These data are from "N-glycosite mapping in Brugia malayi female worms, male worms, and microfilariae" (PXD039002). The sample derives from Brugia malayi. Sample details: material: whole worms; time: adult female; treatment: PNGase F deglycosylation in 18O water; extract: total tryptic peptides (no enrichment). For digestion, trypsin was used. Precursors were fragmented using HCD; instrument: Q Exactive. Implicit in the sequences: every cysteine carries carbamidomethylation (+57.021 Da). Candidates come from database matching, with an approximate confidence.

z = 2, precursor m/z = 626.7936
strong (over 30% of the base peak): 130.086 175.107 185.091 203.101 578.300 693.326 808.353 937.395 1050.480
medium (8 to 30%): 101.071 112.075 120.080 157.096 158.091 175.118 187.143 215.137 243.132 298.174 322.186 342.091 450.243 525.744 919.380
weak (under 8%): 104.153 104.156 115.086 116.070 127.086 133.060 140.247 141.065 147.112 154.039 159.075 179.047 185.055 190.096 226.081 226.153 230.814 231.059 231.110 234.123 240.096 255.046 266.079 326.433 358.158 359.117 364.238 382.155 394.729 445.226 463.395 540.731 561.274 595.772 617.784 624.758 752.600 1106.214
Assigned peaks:
y1 +R: 175.118
y2 +F: 322.186
y3 +Q: 450.243
y4 +Q: 578.300
y5 +D: 693.326
y6 +D: 808.353
y7 +E: 937.395
y8 +I: 1050.480
y8++: 525.744
b2 +TT: 203.101
b4 +IE: 445.226
y1-NH3: 158.091
y4-NH3: 561.274
y7-H2O: 919.380
b2-H2O: 185.091
b3-H2O: 298.174
a2: 175.107
precursor-H2O++: 617.784
int(TI-CO): 187.143
int(TI): 215.137
int(DD): 231.059
int(IE): 243.132
int(IED): 358.158
int(DDQ): 359.117
immonium Q: 101.071
immonium F: 120.080
Leading candidate: TTIEDDQQFR
Confidence: almost certain
Modified residues: none
Elemental formula: C52H81N15O21
Monoisotopic mass: 1251.5731 Da
Cleavages seen: 8 of 9
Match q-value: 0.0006
Observed mass: 1251.573 Da
Cleavage: one end was not made by the enzyme